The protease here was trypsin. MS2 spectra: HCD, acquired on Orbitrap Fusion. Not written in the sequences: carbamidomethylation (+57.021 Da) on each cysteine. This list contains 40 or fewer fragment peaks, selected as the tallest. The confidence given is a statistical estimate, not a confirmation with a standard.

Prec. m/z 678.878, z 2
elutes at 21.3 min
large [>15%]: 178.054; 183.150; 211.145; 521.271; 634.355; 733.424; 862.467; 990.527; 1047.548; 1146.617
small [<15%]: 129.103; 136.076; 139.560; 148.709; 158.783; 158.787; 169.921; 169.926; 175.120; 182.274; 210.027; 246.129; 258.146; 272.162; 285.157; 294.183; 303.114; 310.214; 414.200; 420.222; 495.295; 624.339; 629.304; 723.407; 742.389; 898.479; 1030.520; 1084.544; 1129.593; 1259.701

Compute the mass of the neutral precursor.
Mass (neutral) 1355.741 Da, computed as (m/z − 1.00728) × 2.

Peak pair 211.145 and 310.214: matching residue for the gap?
The gap equals 99.069 and corresponds to valine (V), which has a residue mass of 99.068.

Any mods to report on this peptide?
No reportable modification.

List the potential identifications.
PIVGQEVITGSTR (very strong)

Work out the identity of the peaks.
- 175.120: y1
- 183.150: a2
- 211.145: b2
- 272.162: int ITG
- 285.157: int VGQ
- 310.214: b3
- 414.200: int VGQE
- 420.222: y4
- 495.295: b5
- 521.271: y5
- 624.339: b6
- 634.355: y6
- 723.407: b7
- 733.424: y7
- 862.467: y8
- 990.527: y9
- 1030.520: y10-NH3
- 1047.548: y10
- 1129.593: y11-NH3
- 1146.617: y11
- 1259.701: y12

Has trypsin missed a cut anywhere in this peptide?
None.

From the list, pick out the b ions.
b2, b3, b5, b6 and b7.

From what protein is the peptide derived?
N-acetylmuramic acid 6-phosphate etherase (murQ, Q1Q604, Kuenenia stuttgartiensis), residues 198 to 210 (shared; other genes: 1).

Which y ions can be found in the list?
y1, y4, y5, y6, y7, y8, y9, y10, y11 and y12.